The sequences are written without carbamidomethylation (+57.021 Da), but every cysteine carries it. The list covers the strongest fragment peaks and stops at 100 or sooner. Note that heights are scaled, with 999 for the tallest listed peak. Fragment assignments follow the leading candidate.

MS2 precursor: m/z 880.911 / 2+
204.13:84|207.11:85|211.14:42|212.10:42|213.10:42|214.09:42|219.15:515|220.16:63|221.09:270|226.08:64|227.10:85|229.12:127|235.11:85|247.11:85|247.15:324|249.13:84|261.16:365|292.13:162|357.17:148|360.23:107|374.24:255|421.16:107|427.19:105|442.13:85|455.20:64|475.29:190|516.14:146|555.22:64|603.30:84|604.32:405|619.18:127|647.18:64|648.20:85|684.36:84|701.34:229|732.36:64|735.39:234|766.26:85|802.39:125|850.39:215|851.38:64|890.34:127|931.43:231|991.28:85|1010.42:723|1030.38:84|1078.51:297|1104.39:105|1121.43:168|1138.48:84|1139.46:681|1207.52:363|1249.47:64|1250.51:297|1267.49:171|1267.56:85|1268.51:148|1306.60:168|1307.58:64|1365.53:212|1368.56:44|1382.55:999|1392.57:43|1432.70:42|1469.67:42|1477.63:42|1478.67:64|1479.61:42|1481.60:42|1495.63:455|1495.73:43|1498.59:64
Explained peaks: 701.34 -> y6 | 802.39 -> y7 +T | 931.43 -> y8 +E | 1078.51 -> y9 +F | 1207.52 -> y10 +E | 1306.60 -> y11 +V | 1469.67 -> y12 +Y | 221.09 -> b2 +GY | 292.13 -> b3 +A | 455.20 -> b4 +Y | 427.19 -> a4
Best match: GYAYVEFETPEEAQK (0.90)
Molecular formula: C80H113N17O28; Cleavages seen: 8 of 14; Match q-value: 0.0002; Measured neutral mass: 1759.807 Da; Stretches of unproven order: G1-Y2, P10-K15

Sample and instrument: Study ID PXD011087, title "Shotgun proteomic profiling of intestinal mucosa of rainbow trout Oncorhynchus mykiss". Origin (species): Oncorhynchus mykiss. The peptides result from digestion with trypsin. The peptides were measured on TripleTOF 5600.